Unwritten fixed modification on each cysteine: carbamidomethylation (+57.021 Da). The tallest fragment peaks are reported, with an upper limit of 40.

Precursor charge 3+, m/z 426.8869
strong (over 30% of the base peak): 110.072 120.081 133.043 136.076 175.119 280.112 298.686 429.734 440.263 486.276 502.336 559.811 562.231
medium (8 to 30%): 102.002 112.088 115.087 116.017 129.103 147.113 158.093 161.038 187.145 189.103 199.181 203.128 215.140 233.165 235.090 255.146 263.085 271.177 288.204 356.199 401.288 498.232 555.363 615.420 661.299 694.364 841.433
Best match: CFIFDRPAPR (prob. 99%)
PTMs: only the fixed ones
Elemental formula: C58H87N17O14S
Precursor error: +3.9 ppm
Explained intensity: 58%
Bond coverage: 7 of 9
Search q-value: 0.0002
Source protein: Guanylate binding protein 1 (GBP1, F7D8W6)
Residues the ladder does not order: P7-P9
Assignments: 112.088 immonium R-NH3 | 120.081 immonium F | 133.043 a1 | 158.093 y1-NH3 | 175.119 y1 | 255.146 y2-NH3 | 280.112 a2 | 298.686 y5^2 | 356.199 y6^2 | 429.734 y7^2 | 440.263 y4 | 486.276 y8^2 | 559.811 y9^2 | 694.364 y6-NH3 | 841.433 y7-NH3

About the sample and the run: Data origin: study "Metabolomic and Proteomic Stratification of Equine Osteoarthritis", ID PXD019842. Taxon: Equus caballus. The proteins were cleaved with trypsin. The measurements were made on Q Exactive.